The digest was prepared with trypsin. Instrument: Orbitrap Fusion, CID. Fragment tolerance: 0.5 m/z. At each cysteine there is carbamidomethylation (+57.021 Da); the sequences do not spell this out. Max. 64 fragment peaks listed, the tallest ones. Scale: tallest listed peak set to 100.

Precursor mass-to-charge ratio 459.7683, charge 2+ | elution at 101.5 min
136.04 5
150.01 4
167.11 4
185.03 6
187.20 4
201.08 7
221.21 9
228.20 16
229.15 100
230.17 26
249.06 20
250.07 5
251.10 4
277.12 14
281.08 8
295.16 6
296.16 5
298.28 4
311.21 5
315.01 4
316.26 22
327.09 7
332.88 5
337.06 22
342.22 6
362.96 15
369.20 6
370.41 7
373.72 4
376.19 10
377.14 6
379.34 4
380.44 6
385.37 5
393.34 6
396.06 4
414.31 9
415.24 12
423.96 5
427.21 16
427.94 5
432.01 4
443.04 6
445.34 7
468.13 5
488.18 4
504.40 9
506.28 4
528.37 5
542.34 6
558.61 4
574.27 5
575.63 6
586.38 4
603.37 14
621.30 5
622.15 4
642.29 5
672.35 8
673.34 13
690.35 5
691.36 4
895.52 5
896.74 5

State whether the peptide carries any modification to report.
No, nothing to report.

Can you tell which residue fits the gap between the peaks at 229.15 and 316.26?
The difference is 87.11, which corresponds to serine (S), residue mass 87.03.

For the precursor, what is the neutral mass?
The m/z less the proton mass (1.00728), all multiplied by 2, is 917.522 Da.

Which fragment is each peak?
  229.15 y2
  316.26 y3
  415.24 y4
  642.29 y6
  277.12 b2
  376.19 b3
  504.40 b4
  603.37 b5
  690.35 b6
  586.38 b5-17
  672.35 b6-18
  673.34 b6-17
  249.06 a2

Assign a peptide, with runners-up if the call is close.
YIVQVSPL
Posterior probability: 98%

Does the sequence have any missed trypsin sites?
None present.